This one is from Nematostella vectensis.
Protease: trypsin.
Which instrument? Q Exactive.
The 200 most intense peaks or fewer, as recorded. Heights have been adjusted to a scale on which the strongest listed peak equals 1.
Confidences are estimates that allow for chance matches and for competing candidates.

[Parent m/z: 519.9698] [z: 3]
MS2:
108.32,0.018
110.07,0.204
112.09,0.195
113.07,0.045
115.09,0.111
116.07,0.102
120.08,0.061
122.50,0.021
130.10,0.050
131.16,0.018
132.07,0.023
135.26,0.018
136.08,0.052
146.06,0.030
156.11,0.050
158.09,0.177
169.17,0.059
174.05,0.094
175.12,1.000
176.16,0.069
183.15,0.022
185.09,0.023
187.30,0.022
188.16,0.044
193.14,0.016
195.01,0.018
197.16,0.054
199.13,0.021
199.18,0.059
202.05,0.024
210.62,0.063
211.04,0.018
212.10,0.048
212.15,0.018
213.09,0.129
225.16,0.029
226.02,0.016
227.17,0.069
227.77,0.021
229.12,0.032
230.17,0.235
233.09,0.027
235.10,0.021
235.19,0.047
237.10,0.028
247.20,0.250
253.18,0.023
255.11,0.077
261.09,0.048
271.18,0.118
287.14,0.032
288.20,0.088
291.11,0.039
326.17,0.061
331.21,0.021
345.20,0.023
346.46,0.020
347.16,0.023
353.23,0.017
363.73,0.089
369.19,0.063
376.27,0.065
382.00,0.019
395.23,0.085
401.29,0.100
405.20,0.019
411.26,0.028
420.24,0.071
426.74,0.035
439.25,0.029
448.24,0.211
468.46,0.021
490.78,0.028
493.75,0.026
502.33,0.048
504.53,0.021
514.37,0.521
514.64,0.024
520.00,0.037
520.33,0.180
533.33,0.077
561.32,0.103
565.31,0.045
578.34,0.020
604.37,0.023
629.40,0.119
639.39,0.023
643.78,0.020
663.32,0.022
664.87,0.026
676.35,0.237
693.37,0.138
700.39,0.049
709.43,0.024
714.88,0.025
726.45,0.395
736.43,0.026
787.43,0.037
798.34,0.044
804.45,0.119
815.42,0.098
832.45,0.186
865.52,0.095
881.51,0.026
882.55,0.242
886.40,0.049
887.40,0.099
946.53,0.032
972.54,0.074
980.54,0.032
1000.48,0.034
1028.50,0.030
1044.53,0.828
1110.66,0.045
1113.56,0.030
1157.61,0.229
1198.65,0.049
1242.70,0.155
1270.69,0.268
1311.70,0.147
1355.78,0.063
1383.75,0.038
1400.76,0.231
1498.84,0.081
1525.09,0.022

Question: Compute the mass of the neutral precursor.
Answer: The value is 1556.888 Da, the product of (m/z − 1.00728) and 3.

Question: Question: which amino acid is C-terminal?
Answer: Residue: arginine (R).

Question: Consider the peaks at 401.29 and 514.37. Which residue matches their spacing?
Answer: The spacing comes out at 113.08. That corresponds to leucine or isoleucine (L/I), residue mass 113.08.

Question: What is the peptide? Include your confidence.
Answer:
1. (tmt)-W(diox)IDRPDLLIR, 90%

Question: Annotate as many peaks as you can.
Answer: 112.09 Imm-R-NH3, 158.09 y1-NH3, 175.12 y1, 185.09 int. PD-CO, 199.18 int. LL-CO, 213.09 int. PD, 227.17 int. LL, 229.12 int. ID, 230.17 intact tag, 271.18 y2-NH3, 288.20 y2, 326.17 int. PDL, 363.73 y6++, 369.19 int. DRP, 401.29 y3, 420.24 a1, 439.25 int. PDLL, 448.24 b1, 490.78 y8-NH3++, 514.37 y4, 533.33 a2, 561.32 b2, 629.40 y5, 676.35 b3, 709.43 y6-NH3, 726.45 y6, 804.45 a4, 815.42 b4-NH3, 832.45 b4, 865.52 y7-NH3, 882.55 y7, 980.54 y8-NH3, 1044.53 b6, 1110.66 y9, 1157.61 b7, 1242.70 a8, 1270.69 b8

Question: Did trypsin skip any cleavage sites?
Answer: No site was missed.

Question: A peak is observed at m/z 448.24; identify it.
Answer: m/z 448.24 is assigned as b1, that is, the first residue (W), charge 1+.

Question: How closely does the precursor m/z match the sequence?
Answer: The mass error is -0.1 ppm, as the calculated m/z is 519.9699.